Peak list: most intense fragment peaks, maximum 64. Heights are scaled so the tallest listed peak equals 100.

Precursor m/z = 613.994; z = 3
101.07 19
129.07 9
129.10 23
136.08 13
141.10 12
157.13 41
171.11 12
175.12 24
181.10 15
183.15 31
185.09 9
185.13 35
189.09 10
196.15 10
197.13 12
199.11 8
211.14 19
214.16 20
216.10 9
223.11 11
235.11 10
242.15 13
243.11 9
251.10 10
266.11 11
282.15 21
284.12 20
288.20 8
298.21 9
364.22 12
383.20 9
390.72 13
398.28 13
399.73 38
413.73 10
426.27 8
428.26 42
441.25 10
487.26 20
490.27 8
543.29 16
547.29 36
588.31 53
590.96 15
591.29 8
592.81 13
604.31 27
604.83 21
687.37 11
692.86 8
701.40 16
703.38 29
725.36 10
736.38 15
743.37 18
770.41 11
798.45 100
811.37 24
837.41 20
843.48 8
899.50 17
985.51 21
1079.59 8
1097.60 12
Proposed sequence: LAGGQTSQPTTPLTSPQR
How sure: confident, 99%
Modified residues: none
Cleavages seen: 9 of 17
Protein: Ubiquitin conjugation factor E4 B (UBE4B, O95155)
Organism: Homo sapiens
Observed mass: 1838.960 Da
Residues the ladder does not order: L1-A2, G4-Q8, P9-T10, S15-Q17
Peak identities:
y1 175.12
y4 487.26
y5 588.31
y6 701.40
y7 798.45
y7^2 399.73
y8 899.50
y10 1097.60
b2 185.13
b3 242.15
b8 743.37
y3-NH3 383.20
y7-H2O^2 390.72
y8-H2O^2 441.25
y10-H2O 1079.59
y11-NH3^2 604.83
b8-H2O 725.36
a2 157.13
a3 214.16
int. AG 129.07
int. PT-CO 171.11
int. PT-H2O 181.10
int. PL-CO 183.15
int. SP 185.09
int. TS 189.09
int. PT 199.11
int. PL 211.14
int. SQ 216.10
int. GGQ 243.11
immonium Q 101.07

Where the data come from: Biological source: Homo sapiens. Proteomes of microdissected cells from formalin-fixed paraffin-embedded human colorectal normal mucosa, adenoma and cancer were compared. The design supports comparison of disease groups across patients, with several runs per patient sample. Recorded for this sample: material: colorectal tissue, microdissected cells (FFPE); clinical group: cancer. enzyme=trypsin. How were the ions fragmented? By HCD.